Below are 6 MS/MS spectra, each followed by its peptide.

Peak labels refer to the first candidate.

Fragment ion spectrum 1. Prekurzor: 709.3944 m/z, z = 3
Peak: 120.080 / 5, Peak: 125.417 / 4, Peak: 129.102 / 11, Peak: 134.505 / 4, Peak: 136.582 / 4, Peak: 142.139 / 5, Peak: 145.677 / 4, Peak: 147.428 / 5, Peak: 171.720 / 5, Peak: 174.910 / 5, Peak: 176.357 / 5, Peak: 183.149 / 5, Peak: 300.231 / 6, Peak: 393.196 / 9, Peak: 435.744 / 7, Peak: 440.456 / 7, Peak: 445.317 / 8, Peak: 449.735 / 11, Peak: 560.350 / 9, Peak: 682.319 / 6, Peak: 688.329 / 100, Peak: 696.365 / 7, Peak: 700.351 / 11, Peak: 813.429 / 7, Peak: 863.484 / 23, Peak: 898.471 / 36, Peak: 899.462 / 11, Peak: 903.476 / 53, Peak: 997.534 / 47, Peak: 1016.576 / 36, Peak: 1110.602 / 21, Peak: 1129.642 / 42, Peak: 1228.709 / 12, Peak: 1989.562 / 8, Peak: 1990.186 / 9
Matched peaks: b6 688.329 | y8 903.476 | b9 997.534 | y10 1129.642 | b8 898.471 | y9 1016.576 | b10 1110.602 | y11 1228.709 | b8++ 449.735 | y1-H2O 129.102 | y5 560.350 | b7++ 393.196 | y4 445.317
Sequences that fit:
1. KTNTENPLVLIDEVDKIGK (confidence 0.90)

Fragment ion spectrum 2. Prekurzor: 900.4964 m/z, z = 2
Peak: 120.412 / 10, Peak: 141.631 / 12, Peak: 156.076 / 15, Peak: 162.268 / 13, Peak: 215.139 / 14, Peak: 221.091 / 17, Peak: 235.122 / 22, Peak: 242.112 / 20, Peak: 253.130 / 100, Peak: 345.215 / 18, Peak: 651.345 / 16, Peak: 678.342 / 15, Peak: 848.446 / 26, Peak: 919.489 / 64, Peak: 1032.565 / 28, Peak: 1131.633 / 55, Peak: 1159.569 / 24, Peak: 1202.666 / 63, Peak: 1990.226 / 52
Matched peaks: y9 919.489 | y12 1202.666 | y11 1131.633 | y10 1032.565 | y8 848.446 | internal-GPS 242.112 | b8-H2O 651.345 | b2 215.139
Sequences that fit:
1. TLAGPSAAVLAATTDATLR (confidence 0.90)

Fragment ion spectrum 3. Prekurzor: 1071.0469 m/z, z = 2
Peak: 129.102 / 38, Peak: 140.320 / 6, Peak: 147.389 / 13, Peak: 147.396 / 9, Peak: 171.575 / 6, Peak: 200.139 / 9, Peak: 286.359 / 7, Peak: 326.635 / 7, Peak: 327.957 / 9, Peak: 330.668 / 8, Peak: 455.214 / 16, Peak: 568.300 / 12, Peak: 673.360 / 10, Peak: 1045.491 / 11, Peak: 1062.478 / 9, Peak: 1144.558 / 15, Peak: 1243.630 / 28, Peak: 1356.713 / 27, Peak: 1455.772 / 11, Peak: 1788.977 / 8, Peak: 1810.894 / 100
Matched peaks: y16 1810.894 | y11 1243.630 | y12 1356.713 | internal-PEEV 455.214 | y10 1144.558 | internal-PEEVL 568.300 | y9 1045.491 | y13 1455.772 | y6 673.360 | internal-AK 200.139
Sequences that fit:
1. MAKPEEVLVVENENGEVVR (confidence 0.90)

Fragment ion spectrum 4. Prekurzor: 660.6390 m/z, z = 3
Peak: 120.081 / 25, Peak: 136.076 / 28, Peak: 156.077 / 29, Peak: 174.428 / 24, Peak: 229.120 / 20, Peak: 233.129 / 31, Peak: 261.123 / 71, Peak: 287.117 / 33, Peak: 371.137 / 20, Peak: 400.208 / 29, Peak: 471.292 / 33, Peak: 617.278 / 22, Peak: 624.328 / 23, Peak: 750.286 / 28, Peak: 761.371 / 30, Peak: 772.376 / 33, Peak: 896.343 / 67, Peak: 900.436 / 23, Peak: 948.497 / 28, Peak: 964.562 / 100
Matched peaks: b8 896.343 | y6 772.376 | y2 287.117 | y3 400.208 | y1 156.077 | imm Y 136.076 | b7-H2O 750.286 | y5-NH3 624.328 | y7 900.436
Sequences that fit:
1. M[+15.9949]PGDTYSQLAQMQILMH (confidence 0.90)

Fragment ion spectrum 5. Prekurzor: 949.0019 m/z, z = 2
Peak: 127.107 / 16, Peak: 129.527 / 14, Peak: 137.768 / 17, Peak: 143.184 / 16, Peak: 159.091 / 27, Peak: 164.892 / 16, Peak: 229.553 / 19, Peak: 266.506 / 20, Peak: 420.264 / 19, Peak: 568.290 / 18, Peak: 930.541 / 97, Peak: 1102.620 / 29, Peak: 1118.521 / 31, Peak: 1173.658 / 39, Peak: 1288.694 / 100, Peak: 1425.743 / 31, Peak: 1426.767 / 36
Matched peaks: y12 1288.694 | y8 930.541 | y11 1173.658 | y13 1425.743 | y10 1102.620 | imm W 159.091
Sequences that fit:
1. VSVWHDAATPIFLGEVR (confidence 0.90)

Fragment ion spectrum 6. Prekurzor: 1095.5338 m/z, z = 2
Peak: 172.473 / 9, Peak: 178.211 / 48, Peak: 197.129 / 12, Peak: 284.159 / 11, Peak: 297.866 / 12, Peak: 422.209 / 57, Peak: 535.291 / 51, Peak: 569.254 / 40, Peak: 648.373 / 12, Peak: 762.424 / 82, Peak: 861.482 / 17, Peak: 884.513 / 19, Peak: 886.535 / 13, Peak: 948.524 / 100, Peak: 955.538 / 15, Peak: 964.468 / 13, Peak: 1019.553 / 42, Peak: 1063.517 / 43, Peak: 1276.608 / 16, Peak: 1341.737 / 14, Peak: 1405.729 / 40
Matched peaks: y8 948.524 | y6 762.424 | y3 422.209 | y4 535.291 | y9 1019.553 | b5 569.254 | y13 1405.729 | y8-CH4SO 884.513 | y7 861.482 | y13-CH4SO 1341.737 | y5 648.373 | a2 197.129
Sequences that fit:
1. [-17.0265]-QIENTDTGTDLASVNILM[+15.9949]QK (confidence 0.90)

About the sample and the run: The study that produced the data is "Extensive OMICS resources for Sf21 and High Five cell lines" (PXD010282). Species in the dataset: Spodoptera frugiperda and Trichoplusia ni. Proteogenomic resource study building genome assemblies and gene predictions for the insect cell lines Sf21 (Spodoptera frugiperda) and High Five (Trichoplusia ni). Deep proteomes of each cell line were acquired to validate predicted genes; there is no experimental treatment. Cleaved with trypsin. Peaks come from MaxQuant's processed lists, in which most multiply charged fragments are given as 1+.